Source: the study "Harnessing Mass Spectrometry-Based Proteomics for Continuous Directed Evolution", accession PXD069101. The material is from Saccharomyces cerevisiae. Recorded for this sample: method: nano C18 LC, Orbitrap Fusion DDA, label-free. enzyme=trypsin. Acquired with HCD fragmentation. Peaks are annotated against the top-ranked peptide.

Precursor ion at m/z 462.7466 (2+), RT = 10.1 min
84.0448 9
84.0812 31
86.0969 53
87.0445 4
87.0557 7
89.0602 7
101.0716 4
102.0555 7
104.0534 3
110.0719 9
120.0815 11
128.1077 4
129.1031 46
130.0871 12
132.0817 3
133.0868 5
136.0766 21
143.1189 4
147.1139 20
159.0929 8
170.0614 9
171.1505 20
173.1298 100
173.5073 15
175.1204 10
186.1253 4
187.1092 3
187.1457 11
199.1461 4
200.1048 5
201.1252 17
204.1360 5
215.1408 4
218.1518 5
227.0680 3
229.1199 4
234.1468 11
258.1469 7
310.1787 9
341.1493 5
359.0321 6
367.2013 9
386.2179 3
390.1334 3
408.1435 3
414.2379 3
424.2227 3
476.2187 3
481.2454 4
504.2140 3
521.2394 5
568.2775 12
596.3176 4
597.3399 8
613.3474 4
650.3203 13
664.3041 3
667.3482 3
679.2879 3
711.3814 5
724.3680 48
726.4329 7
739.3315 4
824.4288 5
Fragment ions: y1 147.11, y2 204.14, y3 367.20, y4 481.25, y5 568.28, y6 667.35, y7 724.37, b2 201.13, b3 258.15, y1-H2O 129.10, y1-NH3 130.09, y2-H2O 186.13, y2-NH3 187.11, y6-NH3 650.32, a2 173.13, imm(K-NH3) 84.08, imm(L/I) 86.10, imm(N) 87.06, imm(Y) 136.08
Candidate sequences:
- SIGVSNYGK (near certain)
Modified residues: none | Formula: C40H65N11O14 | Theoretical neutral mass: 923.4712 Da | Backbone bonds with an ion: 7 of 8 | Taxon: Saccharomyces cerevisiae | Order taken from the database: S1-I2